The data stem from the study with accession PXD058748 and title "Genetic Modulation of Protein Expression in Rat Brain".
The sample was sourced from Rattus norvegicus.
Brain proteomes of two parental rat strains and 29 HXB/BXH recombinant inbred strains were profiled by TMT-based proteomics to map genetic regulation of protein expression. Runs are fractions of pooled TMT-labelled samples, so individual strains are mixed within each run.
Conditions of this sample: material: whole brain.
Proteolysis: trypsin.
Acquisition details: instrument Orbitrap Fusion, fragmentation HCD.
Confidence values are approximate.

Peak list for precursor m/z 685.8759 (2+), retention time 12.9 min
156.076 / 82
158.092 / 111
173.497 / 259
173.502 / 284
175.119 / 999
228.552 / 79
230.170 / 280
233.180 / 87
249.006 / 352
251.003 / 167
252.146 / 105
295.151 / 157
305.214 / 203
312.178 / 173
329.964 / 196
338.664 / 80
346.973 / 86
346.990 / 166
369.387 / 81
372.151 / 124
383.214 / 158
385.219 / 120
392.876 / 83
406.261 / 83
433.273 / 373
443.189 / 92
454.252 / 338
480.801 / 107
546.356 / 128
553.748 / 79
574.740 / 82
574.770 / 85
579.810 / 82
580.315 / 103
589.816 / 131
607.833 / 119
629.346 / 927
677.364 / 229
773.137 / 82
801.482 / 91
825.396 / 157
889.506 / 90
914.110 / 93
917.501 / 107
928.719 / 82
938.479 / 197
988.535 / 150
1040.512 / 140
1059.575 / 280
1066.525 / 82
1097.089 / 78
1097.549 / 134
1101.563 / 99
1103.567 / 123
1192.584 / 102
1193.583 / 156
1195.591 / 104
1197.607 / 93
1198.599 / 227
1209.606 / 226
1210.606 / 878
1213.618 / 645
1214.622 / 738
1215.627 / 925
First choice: [TMTpro]-QINQEAAHR (very strong)
Monoisotopic mass: 1369.7387 Da
Precursor error: -1.1 ppm
Share of listed intensity explained: 31%
Bonds covered: 6 of 8
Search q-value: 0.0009
From protein: HECT-type E3 ubiquitin transferase (Nedd4l, A0A0G2JUY1)
Protein's organism: Rattus norvegicus
Measured neutral mass: 1369.737 Da
Ion assignments:
175.119  y1
433.273  b1
454.252  y4
1059.575  b7
677.364  parent-NH3++
305.214  tag ion
938.479  y8
312.178  y2
383.214  y3
825.396  y7
295.151  y2-NH3
988.535  b6
589.816  b8-H2O++
546.356  b2
372.151  NQE internal
158.092  y1-NH3
917.501  b5
443.189  NQEA internal
889.506  a5